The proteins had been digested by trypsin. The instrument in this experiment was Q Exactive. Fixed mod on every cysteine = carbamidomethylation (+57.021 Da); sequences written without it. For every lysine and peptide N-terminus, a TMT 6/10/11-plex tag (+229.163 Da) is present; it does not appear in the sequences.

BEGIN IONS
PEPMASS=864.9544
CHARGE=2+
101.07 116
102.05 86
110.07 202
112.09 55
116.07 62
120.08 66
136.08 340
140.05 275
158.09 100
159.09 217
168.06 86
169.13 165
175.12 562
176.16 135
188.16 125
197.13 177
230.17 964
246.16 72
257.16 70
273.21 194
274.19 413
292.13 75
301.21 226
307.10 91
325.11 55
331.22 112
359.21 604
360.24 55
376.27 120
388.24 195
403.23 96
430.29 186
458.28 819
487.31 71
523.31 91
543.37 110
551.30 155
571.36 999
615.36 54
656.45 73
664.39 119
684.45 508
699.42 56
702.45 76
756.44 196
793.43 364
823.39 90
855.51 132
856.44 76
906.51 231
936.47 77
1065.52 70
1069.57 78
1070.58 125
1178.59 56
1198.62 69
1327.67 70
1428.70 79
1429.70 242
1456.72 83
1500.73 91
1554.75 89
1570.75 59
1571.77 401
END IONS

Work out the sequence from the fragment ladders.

The precursor ion (m/z 864.9544, charge 2+) has a neutral mass of 1727.894 Da.

Reading from the C-terminal end, the y series starts at water plus a proton (19.018):
y1 175.12: +156.10 = R
y2 274.19: +99.07 = V
y3 403.23: +129.04 = E
y ion 823.39: +420.16 = a gap (residues unknown)
y ion 936.47: +113.08 = L/I
y ion 1065.52: +129.05 = E
y ion 1178.59: +113.07 = L/I
y ion 1428.70: +250.11 = a gap that could be S + Y
Subtract the last y ion from the whole peptide (MH+): 300.20 = A with the terminal +229.16

b-ion series, N-terminus onward, starting at 1.007 (a proton):
b1 301.21: +300.20 = A with the terminal +229.16
b2 388.24: +87.03 = S
b3 551.30: +163.06 = Y
b4 664.39: +113.09 = L/I
b5 793.43: +129.04 = E
b6 906.51: +113.08 = L/I
b7 1069.57: +163.06 = Y

Across the two ladders, b 1069.57 to the complement of y 403.23: 257.11 = a gap that could be A + W, or E + Q

So far the sequence reads ASYLELY[257.11]EVR, with masses in place of the unread parts. Read L as L or I.

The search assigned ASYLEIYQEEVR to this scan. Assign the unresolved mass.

QE weighs 257.101, for the gap of 257.11.
The whole peptide comes to 1727.893 Da, against 1727.894 measured.

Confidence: 0.99
Peak labels:
* 101.07 = Imm-Q
* 102.05 = Imm-E
* 112.09 = Imm-R-17
* 136.08 = Imm-Y
* 158.09 = y(1)-17
* 175.12 = y(1)
* 230.17 = cleaved tag
* 257.16 = y(2)-17
* 273.21 = a(1)
* 274.19 = y(2)
* 301.21 = b(1)
* 360.24 = a(2)
* 388.24 = b(2)
* 403.23 = y(3)
* 523.31 = a(3)
* 551.30 = b(3)
* 664.39 = b(4)
* 793.43 = b(5)
* 823.39 = y(6)
* 856.44 = parent-17^2
* 906.51 = b(6)
* 936.47 = y(7)
* 1065.52 = y(8)
* 1069.57 = b(7)
* 1178.59 = y(9)
* 1428.70 = y(11)